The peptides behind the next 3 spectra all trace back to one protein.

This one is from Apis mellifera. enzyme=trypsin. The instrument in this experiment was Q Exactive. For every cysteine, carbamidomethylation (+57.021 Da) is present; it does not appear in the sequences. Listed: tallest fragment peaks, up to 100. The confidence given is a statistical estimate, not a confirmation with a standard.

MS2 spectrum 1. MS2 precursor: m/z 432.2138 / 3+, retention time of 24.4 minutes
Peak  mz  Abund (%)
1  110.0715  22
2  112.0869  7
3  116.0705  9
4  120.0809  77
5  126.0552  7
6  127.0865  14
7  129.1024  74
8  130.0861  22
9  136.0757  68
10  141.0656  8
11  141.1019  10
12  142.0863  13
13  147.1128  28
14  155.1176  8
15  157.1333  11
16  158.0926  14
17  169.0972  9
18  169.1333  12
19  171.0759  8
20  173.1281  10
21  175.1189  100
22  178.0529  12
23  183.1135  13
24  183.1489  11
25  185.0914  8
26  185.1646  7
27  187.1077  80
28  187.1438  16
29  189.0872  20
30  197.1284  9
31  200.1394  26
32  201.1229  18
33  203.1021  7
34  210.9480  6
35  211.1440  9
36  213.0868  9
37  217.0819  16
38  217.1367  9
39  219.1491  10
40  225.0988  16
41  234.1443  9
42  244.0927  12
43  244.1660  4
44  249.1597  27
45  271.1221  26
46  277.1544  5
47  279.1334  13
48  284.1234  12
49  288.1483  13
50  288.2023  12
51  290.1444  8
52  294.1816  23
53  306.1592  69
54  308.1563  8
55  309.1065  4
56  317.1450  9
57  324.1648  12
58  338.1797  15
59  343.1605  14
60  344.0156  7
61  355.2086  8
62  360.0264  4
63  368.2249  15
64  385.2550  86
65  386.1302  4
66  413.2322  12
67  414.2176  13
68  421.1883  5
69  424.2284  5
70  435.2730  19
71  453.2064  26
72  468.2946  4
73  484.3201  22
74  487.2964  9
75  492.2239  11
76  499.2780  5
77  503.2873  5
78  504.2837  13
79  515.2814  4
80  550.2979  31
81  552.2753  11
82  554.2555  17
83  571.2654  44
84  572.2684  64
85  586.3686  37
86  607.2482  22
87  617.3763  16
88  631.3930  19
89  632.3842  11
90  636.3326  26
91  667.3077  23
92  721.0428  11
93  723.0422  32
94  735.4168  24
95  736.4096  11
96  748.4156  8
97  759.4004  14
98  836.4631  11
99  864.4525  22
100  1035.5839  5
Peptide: DVSEEGKDFIR
Estimated probability: 99%
Alternative assignments: none
Interpreted peaks:
- 175.12: y1
- 288.20: y2
- 435.27: y3
- 550.30: y4
- 735.42: y6
- 864.45: y7
- 158.09: y1-NH3
- 284.12: b3-H2O
- 187.11: a2
- 504.28: int(KDFI)
- 112.09: imm(R-NH3)
- 120.08: imm(F)
Further peaks fit a co-eluting peptide: MRPADIDADMR/3 at m/z 430.87, with b2 288.15, y2 306.16, y3 421.19, y4 492.22, b5 571.27, y5 607.25

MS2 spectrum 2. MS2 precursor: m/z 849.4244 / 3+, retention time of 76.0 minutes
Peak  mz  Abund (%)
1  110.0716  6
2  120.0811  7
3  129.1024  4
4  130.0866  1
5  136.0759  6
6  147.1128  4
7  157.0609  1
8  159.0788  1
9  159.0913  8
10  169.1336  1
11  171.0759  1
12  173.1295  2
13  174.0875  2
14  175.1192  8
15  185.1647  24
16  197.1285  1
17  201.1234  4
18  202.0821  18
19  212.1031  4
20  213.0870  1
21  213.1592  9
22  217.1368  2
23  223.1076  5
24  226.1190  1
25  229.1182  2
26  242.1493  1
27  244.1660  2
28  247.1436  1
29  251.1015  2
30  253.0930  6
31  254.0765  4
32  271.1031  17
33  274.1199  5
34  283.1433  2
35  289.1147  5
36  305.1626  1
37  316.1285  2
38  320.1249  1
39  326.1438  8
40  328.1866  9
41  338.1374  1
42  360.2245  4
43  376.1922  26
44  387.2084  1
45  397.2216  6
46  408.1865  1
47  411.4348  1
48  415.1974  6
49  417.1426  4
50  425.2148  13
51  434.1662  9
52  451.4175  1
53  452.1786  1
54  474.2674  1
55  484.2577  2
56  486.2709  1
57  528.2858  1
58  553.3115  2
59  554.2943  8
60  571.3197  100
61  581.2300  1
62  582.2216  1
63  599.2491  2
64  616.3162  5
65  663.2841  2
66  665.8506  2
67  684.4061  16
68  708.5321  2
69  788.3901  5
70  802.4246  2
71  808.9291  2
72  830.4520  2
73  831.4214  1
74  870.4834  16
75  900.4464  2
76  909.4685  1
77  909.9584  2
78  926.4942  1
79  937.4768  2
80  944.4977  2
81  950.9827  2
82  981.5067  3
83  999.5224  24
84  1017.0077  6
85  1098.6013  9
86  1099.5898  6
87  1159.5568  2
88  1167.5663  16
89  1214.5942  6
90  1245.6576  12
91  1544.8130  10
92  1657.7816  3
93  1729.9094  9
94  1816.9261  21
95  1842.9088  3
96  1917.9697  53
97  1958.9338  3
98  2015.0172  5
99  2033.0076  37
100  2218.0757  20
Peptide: VIDWDTSNATLVWTRPISDGGSR
Estimated probability: 99%
Alternative assignments: none
Interpreted peaks:
- 175.12: y1
- 376.19: y4
- 788.39: y8
- 944.50: y9
- 616.32: y11^2+
- 665.85: y12^2+
- 1544.81: y14
- 1729.91: y16
- 1816.93: y17
- 1917.97: y18
- 2033.01: y19
- 1017.01: y19^2+
- 1167.57: y21^2+
- 213.16: b2
- 328.19: b3
- 926.49: y9-H2O
- 1214.59: y11-NH3
- 900.45: y17-NH3^2+
- 950.98: y18-NH3^2+
- 2015.02: y19-H2O
- 185.16: a2
- 202.08: int(GGS)
- 415.20: int(IDW)
- 417.14: int(DWD)
- 159.09: imm(W)

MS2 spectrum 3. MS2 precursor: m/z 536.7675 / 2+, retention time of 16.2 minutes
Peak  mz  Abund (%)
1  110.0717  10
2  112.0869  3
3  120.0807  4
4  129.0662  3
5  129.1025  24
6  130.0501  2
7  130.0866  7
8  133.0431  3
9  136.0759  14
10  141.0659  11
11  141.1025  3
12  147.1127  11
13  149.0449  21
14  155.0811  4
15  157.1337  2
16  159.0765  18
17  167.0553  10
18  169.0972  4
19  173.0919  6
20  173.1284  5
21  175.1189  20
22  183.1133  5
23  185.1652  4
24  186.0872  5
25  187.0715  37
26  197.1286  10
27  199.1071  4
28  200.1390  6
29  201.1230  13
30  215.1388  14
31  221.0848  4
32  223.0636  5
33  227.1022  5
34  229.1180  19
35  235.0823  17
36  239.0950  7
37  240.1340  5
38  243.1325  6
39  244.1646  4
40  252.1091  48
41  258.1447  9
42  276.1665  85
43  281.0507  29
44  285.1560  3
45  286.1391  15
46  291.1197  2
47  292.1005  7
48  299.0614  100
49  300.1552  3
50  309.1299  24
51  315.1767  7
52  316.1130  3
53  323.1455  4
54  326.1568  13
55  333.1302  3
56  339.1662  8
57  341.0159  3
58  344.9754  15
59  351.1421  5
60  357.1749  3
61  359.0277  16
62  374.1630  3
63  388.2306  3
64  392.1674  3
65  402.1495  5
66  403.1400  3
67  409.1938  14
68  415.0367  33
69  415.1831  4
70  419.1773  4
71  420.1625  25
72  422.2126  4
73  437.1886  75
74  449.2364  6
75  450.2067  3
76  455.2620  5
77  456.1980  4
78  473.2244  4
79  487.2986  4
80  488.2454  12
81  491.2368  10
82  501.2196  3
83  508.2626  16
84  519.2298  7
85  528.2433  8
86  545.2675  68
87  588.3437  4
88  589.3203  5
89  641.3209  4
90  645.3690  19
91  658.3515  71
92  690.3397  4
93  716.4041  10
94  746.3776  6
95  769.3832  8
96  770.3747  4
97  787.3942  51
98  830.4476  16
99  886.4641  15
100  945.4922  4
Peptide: GEVELGPDTR
Estimated probability: 99%
Alternative assignments: none
Interpreted peaks:
- 175.12: y1
- 276.17: y2
- 488.25: y4
- 545.27: y5
- 658.35: y6
- 787.39: y7
- 886.46: y8
- 187.07: b2
- 286.14: b3
- 415.18: b4
- 374.16: y3-NH3
- 641.32: y6-NH3
- 769.38: y7-H2O
- 770.37: y7-NH3
- 159.08: a2
- 258.14: a3
- 300.16: int(ELG)
- 112.09: imm(R-NH3)

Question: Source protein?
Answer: non-specific serine/threonine protein kinase (LOC409821, A0A7M7KXL5).